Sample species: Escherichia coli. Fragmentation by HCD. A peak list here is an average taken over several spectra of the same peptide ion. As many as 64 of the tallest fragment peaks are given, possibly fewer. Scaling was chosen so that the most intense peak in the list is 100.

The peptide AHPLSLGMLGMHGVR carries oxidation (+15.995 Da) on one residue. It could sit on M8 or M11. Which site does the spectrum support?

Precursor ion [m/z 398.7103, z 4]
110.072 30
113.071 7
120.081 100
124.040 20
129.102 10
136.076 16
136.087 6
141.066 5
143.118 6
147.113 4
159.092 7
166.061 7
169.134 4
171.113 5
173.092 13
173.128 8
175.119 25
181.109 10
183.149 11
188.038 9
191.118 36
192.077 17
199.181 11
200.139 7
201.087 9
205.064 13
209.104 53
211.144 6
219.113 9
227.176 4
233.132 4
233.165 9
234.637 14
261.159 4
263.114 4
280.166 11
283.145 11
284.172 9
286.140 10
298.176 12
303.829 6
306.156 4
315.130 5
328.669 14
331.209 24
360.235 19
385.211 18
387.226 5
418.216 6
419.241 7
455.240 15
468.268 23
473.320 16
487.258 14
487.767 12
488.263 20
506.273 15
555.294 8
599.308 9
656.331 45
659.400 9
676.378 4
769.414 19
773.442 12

Compatible with y7++ at 385.211, y6 at 656.331 and y7 at 769.414: M8. Not compatible: M11. The residue carrying it is M8: AHPLSLGM[Oxidation]LGMHGVR.

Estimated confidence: 99%
Fragment assignments:
* 110.072 = imm H
* 175.119 = y1
* 181.109 = a2
* 209.104 = b2
* 234.637 = y4++
* 280.166 = internal PLS-H2O
* 298.176 = internal PLS
* 306.156 = b3
* 328.669 = y6++
* 331.209 = y3
* 385.211 = y7++
* 419.241 = b4
* 468.268 = y4
* 488.263 = b5-H2O
* 506.273 = b5
* 599.308 = y5
* 656.331 = y6
* 676.378 = b7
* 769.414 = y7